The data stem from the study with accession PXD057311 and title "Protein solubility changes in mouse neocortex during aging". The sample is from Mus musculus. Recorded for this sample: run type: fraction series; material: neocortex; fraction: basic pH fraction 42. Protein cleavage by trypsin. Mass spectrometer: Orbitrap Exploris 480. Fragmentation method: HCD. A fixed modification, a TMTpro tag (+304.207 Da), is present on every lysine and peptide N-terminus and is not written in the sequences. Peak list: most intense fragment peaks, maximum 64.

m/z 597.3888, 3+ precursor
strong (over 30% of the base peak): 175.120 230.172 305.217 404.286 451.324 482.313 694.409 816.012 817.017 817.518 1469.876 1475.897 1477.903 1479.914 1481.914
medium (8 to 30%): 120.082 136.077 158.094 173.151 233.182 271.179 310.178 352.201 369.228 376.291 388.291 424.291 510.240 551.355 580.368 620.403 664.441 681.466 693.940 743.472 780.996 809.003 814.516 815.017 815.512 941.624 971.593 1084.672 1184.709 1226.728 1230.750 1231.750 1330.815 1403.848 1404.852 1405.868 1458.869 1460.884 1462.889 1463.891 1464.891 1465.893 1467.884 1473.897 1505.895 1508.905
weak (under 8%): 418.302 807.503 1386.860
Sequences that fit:
1) VFLKNEK (prob. 99%)
Molecular formula: C65[13C]21H143N13[15N]6O20; Error: +9.1 ppm; Matched intensity: 21%; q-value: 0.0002; Protein: Inorganic pyrophosphatase (Ppa1, Q9D819); Species: Mus musculus; Neutral mass: 1789.145 Da; Order taken from the database: none
Ion assignments:
m/z 120.082: imm F
m/z 305.217: intact tag
m/z 376.291: a(1)
m/z 404.286: b(1)
m/z 451.324: y(1)
m/z 551.355: b(2)
m/z 580.368: y(2)
m/z 620.403: y(5)²⁺
m/z 664.441: b(3)
m/z 693.940: y(6)²⁺
m/z 694.409: y(3)
m/z 1386.860: y(6)